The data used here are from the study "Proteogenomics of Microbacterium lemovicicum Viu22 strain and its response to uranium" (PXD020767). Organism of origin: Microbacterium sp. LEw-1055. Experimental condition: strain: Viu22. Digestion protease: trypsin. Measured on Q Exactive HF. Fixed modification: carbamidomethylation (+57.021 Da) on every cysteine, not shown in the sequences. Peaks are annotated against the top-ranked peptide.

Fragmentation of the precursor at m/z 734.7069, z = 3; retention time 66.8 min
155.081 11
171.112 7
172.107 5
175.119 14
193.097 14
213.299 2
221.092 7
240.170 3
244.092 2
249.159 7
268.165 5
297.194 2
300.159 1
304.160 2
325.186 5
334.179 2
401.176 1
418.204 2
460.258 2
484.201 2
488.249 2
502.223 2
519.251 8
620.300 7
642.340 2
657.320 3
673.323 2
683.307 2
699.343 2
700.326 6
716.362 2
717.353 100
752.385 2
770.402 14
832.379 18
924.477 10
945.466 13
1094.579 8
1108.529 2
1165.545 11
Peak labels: 175.119 y1 +R, 304.160 y2 +E, 418.204 y3 +N, 519.251 y4 +T, 620.300 y5 +T, 717.353 y6 +P, 832.379 y7 +D, 945.466 y8 +L, 1108.529 y9 +Y, 1165.545 y10 +G, 171.112 b2 +IG, 642.340 b6, 770.402 b7 +Q, 924.477 b9 +PG, 1094.579 b11 +LG, 401.176 y3-NH3, 502.223 y4-NH3, 699.343 y6-H2O, 700.326 y6-NH3, 752.385 b7-H2O, 155.081 int(PG), 193.097 int(GY-CO), 221.092 int(GY), 244.092 int(DQ), 268.165 int(PGL), 325.186 int(PGLG), 334.179 int(LGY), 488.249 int(PGLGY)
Ranked matches:
#1 IGVKEDQPGLGYLDPTTNER (prob. 99%)
Mass error: +1.1 ppm; Precursor neutral mass: 2201.099 Da